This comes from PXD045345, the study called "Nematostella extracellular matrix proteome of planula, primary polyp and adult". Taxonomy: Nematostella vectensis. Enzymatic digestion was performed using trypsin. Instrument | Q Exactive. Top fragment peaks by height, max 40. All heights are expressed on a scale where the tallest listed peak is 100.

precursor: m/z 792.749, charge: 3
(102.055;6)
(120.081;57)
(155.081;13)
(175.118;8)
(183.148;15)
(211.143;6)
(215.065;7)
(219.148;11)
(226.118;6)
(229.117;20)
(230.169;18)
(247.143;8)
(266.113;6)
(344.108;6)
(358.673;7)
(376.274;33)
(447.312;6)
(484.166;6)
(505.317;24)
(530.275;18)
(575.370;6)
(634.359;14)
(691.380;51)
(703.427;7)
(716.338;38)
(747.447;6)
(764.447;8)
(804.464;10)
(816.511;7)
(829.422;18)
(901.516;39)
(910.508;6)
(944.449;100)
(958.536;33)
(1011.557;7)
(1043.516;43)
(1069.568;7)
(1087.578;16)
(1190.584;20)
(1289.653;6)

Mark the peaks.
102.06: E immonium, 120.08: F immonium, 155.08: internal-GP, 183.15: internal-PL-CO, 211.14: internal-PL, 219.15: internal-VF-CO, 229.12: internal-LD, 230.17: tag ion, 247.14: internal-VF, 376.27: y1, 505.32: y2, 530.28: b4, 634.36: y3, 691.38: y4, 716.34: b6, 804.46: y5, 829.42: b7, 901.52: y6, 944.45: b8, 958.54: y7, 1043.52: b9, 1069.57: y8-H2O, 1087.58: y8, 1190.58: b10, 1289.65: b11

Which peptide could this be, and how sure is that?
[TMT6plex]-GAGDGELDVFVEGPLGEEK[TMT6plex]
Estimated confidence: very high
Alternative assignments: n/a

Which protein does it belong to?
Calponin-homology (CH) domain-containing protein (NEMVEDRAFT_v1g239614, A7RNL3), residues 938 to 956.